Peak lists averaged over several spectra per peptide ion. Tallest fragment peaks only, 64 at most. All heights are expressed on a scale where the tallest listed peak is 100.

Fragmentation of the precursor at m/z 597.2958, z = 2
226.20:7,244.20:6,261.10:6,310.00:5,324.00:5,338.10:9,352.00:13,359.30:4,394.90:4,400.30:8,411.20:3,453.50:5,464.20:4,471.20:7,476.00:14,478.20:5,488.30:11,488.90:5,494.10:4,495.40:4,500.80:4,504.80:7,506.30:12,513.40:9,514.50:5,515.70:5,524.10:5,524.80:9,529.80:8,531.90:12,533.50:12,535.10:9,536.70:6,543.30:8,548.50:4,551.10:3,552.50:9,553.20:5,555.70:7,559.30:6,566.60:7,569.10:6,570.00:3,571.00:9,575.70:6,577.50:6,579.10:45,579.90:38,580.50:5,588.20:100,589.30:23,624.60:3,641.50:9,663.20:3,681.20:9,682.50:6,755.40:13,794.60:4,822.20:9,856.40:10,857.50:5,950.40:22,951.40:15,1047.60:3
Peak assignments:
226.20	y2-H2O
244.20	y2
310.00	a3
338.10	b3
400.30	y3
411.20	a4
476.00	b8²⁺
488.30	y8-H2O²⁺
495.40	y4-H2O
513.40	y4
535.10	b5-H2O
553.20	b5
588.20	precursor-H2O²⁺
641.50	y5
663.20	b6-H2O
681.20	b6
755.40	y6
856.40	y7
857.50	y7 M+1
950.40	b8
951.40	b8 M+1
1047.60	b9
Candidate peptides:
#1 C(pyrocam)GHTNQLRPK | 99%
Monoisotopic mass: 1192.5771 Da | Intensity explained: 44% | Residues whose order the peaks leave open: C1-H3

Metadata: Source species: Schizosaccharomyces pombe. Acquired with CID fragmentation. Fragments were measured at unit resolution, so match them within 0.5 m/z.